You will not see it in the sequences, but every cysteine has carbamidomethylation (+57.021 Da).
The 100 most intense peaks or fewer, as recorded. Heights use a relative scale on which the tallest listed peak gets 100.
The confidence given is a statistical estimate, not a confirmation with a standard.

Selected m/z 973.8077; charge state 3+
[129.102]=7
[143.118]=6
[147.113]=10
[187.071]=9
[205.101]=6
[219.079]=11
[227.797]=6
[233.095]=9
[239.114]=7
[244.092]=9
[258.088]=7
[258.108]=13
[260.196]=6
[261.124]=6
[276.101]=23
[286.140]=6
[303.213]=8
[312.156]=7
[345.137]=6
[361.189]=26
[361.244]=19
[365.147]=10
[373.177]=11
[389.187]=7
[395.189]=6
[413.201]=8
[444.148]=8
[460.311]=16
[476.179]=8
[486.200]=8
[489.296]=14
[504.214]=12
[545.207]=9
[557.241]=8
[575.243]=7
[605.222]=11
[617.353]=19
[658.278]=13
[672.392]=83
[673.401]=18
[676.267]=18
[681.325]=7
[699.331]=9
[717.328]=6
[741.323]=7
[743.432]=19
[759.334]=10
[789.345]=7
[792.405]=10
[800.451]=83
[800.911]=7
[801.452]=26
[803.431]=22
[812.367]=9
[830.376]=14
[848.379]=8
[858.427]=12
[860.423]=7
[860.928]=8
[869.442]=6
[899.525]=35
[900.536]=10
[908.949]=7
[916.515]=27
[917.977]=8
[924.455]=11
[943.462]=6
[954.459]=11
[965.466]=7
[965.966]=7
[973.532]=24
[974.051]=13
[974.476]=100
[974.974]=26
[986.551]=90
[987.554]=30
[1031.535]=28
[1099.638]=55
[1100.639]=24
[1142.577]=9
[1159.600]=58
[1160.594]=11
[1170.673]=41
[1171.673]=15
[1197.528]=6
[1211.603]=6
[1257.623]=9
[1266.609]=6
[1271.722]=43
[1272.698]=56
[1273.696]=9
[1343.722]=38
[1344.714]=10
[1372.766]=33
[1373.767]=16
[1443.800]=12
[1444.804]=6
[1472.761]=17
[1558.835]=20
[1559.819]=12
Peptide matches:
1. DAAIQTDLQSESSQEEVRDTINQLTK - 0.60
Observed mass: 2918.401 Da
Annotation:
- 129.102: y1-H2O
- 147.113: y1
- 187.071: b2
- 258.108: b3
- 361.244: y3
- 800.451: y7-NH3
- 801.452: y7-NH3 iso1
- 1266.609: y22-NH3 2+
Likely also present: MSGIDATTALSVGAPDVTLK [z=2] - b2 219.079, y2 260.196, b3 276.101, b4 389.187, y4 460.311, b5 504.214, y6 672.392, y7 743.432, b9 848.379, y10 986.551, y11 1099.638, y12 1170.673, y13 1271.722, y14 1372.766, y15 1443.800, y16 1558.835

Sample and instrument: Sample: Mus musculus. Digestion of the proteins employed trypsin. Instrument: Orbitrap Exploris 480 (fragmentation by HCD).